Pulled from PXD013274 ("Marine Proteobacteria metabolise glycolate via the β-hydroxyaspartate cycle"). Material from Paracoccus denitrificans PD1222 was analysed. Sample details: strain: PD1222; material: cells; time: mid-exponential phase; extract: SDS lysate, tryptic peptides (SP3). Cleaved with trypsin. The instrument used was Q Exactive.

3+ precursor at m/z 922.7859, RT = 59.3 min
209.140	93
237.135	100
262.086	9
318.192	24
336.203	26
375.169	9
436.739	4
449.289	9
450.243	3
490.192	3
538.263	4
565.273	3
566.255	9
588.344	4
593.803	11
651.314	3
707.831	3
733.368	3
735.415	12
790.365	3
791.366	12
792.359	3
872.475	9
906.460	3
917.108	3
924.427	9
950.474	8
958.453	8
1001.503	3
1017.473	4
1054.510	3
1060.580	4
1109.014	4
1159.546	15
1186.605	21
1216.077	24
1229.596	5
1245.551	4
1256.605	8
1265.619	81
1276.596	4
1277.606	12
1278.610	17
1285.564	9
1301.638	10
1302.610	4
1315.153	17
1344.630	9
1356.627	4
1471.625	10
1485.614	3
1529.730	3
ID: HVVITSVDRDDLDDGGAEHFAQTIR - confident, 99%
Modifications: none
Calculated mass: 2765.3369 Da
Observed mass: 2765.336 Da
Residues whose order the peaks leave open: S6-D8, R9-D11, L12-D13, G15-A17, A21-R25
Assignments: 209.140 a2 | 237.135 b2 | 318.192 b3-H2O | 336.203 b3 | 436.739 y7++ | 449.289 b4 | 588.344 y5 | 593.803 y11++ | 651.314 y12++ | 733.368 b13++ | 735.415 y6 | 872.475 y7 | 917.108 prec-NH3+++ | 958.453 y17++ | 1001.503 y8 | 1109.014 y20++ | 1159.546 y21++ | 1186.605 y11 | 1216.077 y22++ | 1256.605 y23-H2O++ | 1265.619 y23++ | 1301.638 y12 | 1315.153 y24++ | 1529.730 y14